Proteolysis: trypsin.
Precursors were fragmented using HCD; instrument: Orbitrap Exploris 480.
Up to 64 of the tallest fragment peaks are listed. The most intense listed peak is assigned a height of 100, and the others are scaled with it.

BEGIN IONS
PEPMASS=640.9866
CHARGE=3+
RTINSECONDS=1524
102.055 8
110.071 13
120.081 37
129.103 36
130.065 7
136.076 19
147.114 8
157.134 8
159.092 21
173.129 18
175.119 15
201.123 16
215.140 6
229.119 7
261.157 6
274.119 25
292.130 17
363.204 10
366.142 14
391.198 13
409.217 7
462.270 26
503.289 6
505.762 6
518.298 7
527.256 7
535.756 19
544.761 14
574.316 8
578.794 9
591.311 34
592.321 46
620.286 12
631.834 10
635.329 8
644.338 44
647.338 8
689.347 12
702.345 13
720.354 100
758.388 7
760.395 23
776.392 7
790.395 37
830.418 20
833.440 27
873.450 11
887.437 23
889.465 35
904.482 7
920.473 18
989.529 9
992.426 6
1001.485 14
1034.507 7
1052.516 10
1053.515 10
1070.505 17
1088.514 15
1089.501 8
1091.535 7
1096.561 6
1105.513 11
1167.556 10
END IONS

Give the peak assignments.
175.12,y1 +R
462.27,y4 +SSL
591.31,y5 +E
720.35,y6 +E
833.44,y7 +I
920.47,y8 +S
1034.51,y9 +N
1091.54,y10 +G
644.34,b6
830.42,b7 +W
887.44,b8 +G
1001.49,b9 +N
1088.51,b10 +S
544.76,b10^2+
702.35,y6-H2O
1070.51,b10-H2O
535.76,b10-H2O^2+
173.13,internal LS-CO
201.12,internal LS
102.06,imm. E
159.09,imm. W

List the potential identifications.
TRLSGEWGNSIEESSLR - 99%
Apparently also in the isolation window: GSFVVGITEENK [z=2] - y1 147.11, y2 261.16, b3 292.13, b4 391.20, y5 620.29, y7 790.40, y8 889.47